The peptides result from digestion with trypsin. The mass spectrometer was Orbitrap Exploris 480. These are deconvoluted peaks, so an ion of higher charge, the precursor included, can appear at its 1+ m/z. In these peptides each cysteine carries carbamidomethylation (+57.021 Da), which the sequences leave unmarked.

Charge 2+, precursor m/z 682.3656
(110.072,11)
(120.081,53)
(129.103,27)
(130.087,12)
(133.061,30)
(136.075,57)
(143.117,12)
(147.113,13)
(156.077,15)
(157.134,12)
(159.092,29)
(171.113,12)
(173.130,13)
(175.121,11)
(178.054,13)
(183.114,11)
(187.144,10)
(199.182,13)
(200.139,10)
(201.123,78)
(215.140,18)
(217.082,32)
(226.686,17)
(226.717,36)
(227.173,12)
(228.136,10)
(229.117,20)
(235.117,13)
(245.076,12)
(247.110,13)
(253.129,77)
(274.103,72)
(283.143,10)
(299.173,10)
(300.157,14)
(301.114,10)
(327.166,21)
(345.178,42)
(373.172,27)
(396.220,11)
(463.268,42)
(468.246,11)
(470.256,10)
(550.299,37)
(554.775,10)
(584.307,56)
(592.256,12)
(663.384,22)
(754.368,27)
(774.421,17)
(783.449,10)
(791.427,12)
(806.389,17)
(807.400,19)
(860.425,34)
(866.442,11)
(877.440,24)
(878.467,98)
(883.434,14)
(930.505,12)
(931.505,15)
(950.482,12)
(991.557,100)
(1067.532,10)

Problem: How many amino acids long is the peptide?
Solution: The peptide is 13 residues long.

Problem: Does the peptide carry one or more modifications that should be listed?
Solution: No.

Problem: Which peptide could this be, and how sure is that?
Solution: TDGVLSQLSPLPH
Probability: 99%
Not ruled out: none

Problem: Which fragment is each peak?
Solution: 110.072 is imm H, 156.077 is y1, 217.082 is b2, 235.117 is y2-H2O, 253.129 is y2, 274.103 is b3, 345.178 is a4, 373.172 is b4, 396.220 is y7++, 463.268 is y4, 468.246 is b5-H2O, 550.299 is y5, 663.384 is y6, 774.421 is y7-NH3, 878.467 is y8, 991.557 is y9

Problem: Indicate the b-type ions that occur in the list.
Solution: b2, b3 and b4.